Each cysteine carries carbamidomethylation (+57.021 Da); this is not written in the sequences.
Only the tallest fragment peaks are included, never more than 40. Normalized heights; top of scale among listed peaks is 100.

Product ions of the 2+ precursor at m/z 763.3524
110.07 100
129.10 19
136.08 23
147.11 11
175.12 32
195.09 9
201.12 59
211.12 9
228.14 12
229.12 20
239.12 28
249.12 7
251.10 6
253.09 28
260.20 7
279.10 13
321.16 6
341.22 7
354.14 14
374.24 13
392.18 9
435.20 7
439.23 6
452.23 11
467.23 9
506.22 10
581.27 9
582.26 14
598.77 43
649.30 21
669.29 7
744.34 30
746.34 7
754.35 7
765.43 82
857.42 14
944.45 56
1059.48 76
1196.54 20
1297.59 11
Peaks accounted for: 175.12 [y1]; 452.23 [y3]; 581.27 [y4]; 744.34 [y5]; 857.42 [y6]; 944.45 [y7]; 1059.48 [y8]; 1196.54 [y9]; 598.77 [y9^2]; 1297.59 [y10]; 649.30 [y10^2]; 229.12 [b2]; 467.23 [b4]; 582.26 [b5]; 669.29 [b6]; 321.16 [y2-NH3]; 435.20 [y3-NH3]; 201.12 [a2]; 439.23 [a4]; 754.35 [precursor-H2O^2]; 211.12 [internal-TH-CO]; 239.12 [internal-TH]; 253.09 [internal-HD]; 354.14 [internal-THD]; 110.07 [H immonium]; 136.08 [Y immonium]
Match: DITHDSIYENYR
Confidence: 0.99
Other contenders: none in contention
Modified residues: none | Theoretical neutral mass: 1524.6845 Da | Intensity explained: 76% | Bonds covered: 9 of 11 | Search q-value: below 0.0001 | Protein match: Septin CDC11 (CDC11, G1UB61) | Protein positions: 290-301 | Neutral mass: 1524.690 Da | Order taken from the database: D1-I2, N10-Y11

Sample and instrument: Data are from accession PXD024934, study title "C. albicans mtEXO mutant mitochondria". The sample derives from Candida albicans. Recorded for this sample: material: isolated mitochondria; extract: FASP trypsin digest. Protein cleavage by trypsin. Spectra were acquired by HCD fragmentation; the instrument was LTQ Orbitrap Elite.